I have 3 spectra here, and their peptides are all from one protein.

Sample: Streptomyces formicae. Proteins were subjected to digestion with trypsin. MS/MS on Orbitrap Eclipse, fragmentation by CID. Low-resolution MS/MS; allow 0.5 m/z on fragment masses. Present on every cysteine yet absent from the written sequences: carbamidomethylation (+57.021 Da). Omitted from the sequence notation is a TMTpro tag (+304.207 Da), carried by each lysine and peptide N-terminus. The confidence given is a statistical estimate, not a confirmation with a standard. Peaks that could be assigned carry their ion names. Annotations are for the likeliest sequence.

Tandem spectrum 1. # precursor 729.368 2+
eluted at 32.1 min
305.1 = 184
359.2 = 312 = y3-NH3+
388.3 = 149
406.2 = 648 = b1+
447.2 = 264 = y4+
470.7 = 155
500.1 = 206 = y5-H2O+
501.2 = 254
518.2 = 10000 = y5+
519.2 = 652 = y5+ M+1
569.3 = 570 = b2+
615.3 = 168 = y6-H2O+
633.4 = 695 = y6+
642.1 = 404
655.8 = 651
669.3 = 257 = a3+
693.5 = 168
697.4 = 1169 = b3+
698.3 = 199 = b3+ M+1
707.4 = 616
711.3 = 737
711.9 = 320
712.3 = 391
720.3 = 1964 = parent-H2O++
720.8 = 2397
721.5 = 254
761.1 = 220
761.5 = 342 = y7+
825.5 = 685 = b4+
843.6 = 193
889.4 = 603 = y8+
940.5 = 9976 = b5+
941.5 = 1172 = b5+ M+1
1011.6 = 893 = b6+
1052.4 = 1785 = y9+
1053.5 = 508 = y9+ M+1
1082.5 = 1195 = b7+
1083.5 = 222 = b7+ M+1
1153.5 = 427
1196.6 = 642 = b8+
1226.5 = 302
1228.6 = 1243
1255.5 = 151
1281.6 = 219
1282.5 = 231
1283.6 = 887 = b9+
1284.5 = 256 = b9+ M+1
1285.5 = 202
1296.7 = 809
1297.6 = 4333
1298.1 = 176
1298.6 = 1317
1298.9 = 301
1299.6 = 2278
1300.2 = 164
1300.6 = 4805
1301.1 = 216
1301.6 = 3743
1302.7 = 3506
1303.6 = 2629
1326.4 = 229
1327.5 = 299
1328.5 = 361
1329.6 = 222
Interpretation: TYQQDAANSR (confidence 99%)

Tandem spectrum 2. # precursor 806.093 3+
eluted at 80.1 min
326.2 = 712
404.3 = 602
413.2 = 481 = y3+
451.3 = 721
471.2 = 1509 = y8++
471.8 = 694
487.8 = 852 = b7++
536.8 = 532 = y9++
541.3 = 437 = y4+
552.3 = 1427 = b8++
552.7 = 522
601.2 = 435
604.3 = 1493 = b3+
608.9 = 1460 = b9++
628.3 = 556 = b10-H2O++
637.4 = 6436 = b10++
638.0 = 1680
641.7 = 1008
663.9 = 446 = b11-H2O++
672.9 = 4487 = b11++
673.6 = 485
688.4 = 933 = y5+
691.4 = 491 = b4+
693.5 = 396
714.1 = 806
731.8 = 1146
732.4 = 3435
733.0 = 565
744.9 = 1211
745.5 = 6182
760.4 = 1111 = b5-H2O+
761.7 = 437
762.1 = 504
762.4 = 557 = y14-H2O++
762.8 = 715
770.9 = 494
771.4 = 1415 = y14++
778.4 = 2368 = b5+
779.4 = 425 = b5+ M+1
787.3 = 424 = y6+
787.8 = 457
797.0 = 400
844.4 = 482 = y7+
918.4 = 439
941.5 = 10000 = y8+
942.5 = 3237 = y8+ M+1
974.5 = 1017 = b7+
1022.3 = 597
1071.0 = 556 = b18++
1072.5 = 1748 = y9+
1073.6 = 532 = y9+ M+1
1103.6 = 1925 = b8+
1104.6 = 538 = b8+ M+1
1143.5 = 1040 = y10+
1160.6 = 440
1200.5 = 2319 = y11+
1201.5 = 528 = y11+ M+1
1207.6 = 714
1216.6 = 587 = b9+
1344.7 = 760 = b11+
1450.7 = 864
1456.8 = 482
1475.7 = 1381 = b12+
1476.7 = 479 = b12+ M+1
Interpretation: EGISSPVEIGAMPGVFQHTR (confidence 99%)

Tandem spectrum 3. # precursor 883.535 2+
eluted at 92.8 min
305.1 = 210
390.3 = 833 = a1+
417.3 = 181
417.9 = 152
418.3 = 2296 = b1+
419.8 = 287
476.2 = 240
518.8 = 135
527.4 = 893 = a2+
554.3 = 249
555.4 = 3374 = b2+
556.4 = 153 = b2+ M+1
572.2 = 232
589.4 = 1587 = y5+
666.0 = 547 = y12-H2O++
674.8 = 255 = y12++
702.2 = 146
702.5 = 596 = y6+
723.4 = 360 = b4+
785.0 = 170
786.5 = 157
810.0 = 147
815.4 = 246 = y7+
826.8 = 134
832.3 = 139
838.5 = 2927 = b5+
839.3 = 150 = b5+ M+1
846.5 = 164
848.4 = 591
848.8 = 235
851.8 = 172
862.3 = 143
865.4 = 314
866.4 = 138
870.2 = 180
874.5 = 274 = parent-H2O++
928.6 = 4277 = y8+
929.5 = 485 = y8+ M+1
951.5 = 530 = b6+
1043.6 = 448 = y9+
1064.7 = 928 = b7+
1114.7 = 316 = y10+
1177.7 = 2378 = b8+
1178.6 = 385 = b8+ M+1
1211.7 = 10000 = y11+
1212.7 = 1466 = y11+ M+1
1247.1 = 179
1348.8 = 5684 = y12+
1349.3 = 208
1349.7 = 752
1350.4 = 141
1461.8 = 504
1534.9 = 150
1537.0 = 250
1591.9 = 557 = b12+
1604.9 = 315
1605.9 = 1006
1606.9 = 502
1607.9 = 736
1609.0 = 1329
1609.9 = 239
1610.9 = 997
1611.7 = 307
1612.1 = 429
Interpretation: LHPADLILPAFVR (confidence 99%)

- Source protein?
  Delta-aminolevulinic acid dehydratase (KY5_4543, A0A291QCY3).

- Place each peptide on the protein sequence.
  LHPADLILPAFVR (30-42), EGISSPVEIGAMPGVFQHTR (43-62), TYQQDAANSR (226-235).

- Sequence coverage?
  13% of the protein: 43 of 329 residues.